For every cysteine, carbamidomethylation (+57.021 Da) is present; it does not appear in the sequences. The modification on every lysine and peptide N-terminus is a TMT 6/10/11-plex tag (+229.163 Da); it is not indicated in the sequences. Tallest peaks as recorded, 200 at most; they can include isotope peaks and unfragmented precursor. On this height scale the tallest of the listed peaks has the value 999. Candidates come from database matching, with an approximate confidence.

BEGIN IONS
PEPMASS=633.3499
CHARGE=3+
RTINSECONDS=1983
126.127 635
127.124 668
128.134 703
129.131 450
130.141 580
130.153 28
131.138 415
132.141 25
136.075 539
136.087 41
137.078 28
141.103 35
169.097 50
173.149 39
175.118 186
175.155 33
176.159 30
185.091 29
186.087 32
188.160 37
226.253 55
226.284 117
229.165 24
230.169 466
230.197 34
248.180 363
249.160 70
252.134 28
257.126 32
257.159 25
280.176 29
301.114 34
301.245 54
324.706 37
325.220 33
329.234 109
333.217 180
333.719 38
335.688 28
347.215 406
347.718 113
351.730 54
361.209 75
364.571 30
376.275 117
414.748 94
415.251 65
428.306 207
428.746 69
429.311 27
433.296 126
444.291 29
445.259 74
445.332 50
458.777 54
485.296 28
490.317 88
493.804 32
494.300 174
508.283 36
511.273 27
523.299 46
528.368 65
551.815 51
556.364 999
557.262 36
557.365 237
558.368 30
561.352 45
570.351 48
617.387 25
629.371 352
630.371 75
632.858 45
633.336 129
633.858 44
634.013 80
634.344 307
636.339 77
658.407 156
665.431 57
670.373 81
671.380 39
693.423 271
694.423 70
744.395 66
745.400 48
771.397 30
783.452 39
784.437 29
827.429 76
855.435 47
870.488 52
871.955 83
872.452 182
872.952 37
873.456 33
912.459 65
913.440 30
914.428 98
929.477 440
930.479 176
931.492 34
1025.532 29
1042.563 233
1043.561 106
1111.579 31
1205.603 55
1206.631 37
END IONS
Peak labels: 556.364 [b3], 128.134 [reporter], 127.124 [reporter], 126.127 [reporter], 130.141 [reporter], 136.075 [Imm-Y], 230.169 [whole tag], 129.131 [reporter], 929.477 [y9], 131.138 [reporter], 347.215 [b4 2+], 629.371 [y6], 693.423 [b4], 557.365 [b3 M+1], 1042.563 [y10], 428.306 [b2], 175.118 [y1], 872.452 [y8], 930.479 [y9 M+1], 347.718 [b4 2+ M+1], 329.234 [b1], 1043.561 [y10 M+1], 630.371 [y6 M+1], 694.423 [b4 M+1], 428.746 [b5 2+], 744.395 [y7], 528.368 [a3], 912.459 [y9-NH3], 665.431 [a4], 301.245 [a1], 745.400 [y7 M+1], 855.435 [y8-NH3], 301.114 [GQD internal], 873.456 [y8 M+1], 186.087 [GQ internal], 558.368 [b3 M+2], 1025.532 [y10-NH3], 444.291 [y4], 137.078 [Imm-Y M+1], 429.311 [b2 M+1], 132.141 [reporter M+1], 257.159 [y2-NH3]
Proposed sequence: VVQHYIGQDGQAVVR
Confidence: very strong, 99%
Also possible: nothing close
Mods: only the fixed ones
Formula: C81[13C]4H137N24[15N]O24
Monoisotopic mass: 1897.0373 Da
Matched intensity: 68%
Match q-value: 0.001
Source protein: Intermembrane lipid transfer protein VPS13B (VPS13B, Q7Z7G8)
Location: 2745-2759
Species: Homo sapiens
Precursor neutral mass: 1897.028 Da
Order not shown by the fragments: G10-Q11, A12-V14

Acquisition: Organism of origin: Homo sapiens. The sample: strain: SaOS-2; material: osteosarcoma cells; tmt mix: MST4 overexpression and empty vector control, three replicates each. Proteins were digested with trypsin. Instrument used: Orbitrap Fusion. Fragmentation used: HCD.